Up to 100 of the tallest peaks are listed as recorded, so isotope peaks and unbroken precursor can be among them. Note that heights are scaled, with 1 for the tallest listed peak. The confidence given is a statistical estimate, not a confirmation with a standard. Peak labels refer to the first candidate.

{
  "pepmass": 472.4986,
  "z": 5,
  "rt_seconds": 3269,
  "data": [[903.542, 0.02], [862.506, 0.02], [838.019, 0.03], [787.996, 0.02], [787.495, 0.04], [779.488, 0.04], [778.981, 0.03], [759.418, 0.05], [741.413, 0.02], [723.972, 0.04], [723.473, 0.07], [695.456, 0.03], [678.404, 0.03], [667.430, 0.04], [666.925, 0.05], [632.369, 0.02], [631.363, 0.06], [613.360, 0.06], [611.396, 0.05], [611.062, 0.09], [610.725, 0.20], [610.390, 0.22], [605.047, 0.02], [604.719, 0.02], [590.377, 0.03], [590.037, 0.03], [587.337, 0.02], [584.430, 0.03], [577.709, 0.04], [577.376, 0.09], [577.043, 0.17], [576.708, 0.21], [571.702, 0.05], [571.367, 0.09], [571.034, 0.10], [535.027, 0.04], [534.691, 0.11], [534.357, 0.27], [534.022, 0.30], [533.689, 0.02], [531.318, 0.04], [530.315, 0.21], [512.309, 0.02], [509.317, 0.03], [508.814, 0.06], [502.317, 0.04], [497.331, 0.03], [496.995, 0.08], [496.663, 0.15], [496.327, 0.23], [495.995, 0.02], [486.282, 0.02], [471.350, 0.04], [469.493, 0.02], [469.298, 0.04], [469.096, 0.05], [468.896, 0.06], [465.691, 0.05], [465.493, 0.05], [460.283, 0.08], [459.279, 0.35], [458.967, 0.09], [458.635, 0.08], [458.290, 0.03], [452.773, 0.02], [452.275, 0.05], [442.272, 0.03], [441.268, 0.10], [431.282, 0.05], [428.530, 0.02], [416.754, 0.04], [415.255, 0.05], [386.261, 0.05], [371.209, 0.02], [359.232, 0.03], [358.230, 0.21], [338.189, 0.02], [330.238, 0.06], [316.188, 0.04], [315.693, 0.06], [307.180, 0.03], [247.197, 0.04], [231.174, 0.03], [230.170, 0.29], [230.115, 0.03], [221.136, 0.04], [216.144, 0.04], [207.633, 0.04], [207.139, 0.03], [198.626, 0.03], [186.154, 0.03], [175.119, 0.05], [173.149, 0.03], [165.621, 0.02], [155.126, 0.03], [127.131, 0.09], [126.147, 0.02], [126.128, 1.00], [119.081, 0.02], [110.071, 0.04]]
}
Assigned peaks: {"175.119": "y1 +R", "338.189": "y2 +Y", "416.754": "y4^2 +HK(+229.16)", "903.542": "y5 +A", "452.275": "y5^2", "508.814": "y6^2 +L", "458.635": "y7^3 +K(+229.16)", "496.327": "y8^3 +L", "534.022": "y9^3 +L", "576.708": "y10^3 +Q", "610.390": "y11^3 +T", "358.230": "b1 +(+229.16)-Q", "459.279": "b2 +T", "530.315": "b3 +A", "631.363": "b4 +T", "759.418": "b5 +Q", "678.404": "y3-NH3", "441.268": "b2-H2O", "512.309": "b3-H2O", "613.360": "b4-H2O", "741.413": "b5-H2O", "330.238": "a1", "431.282": "a2", "502.317": "a3", "468.896": "parent-H2O^5", "469.096": "parent-NH3^5", "230.115": "TQ internal", "471.350": "LK(+229.16) internal", "110.071": "immonium H", "230.170": "cleaved tag", "126.128": "tag reporter", "127.131": "tag reporter", "231.174": "cleaved tag+i", "359.232": "b1+i", "442.272": "b2-H2O+i", "452.773": "y5^2+i", "458.967": "y7^3+i", "460.283": "b2+i", "469.298": "parent-NH3^5+i", "496.663": "y8^3+i", "496.995": "y8^3+2i", "497.331": "y8^3+3i", "509.317": "y6^2+i", "531.318": "b3+i", "534.357": "y9^3+i", "534.691": "y9^3+2i", "535.027": "y9^3+3i", "577.043": "y10^3+i", "577.376": "y10^3+2i", "577.709": "y10^3+3i", "610.725": "y11^3+i", "611.062": "y11^3+2i", "611.396": "y11^3+3i", "632.369": "b4+i"}
Interpretation: (+229.16)-QTATQLLK(+229.16)LAHK(+229.16)YR
Probability: 0.99
Other contenders: none close
Molecular formula: C99[13C]12H187N26[15N]3O26 | Precursor error: +2.1 ppm | Explained intensity: 78% | Precursor neutral mass: 2357.457 Da | Order taken from the database: H11-K12

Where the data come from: The study covers Homo sapiens and Rattus norvegicus. The proteins underwent Arg-C digestion. Mass spectrometer Orbitrap Fusion Lumos, fragmentation HCD.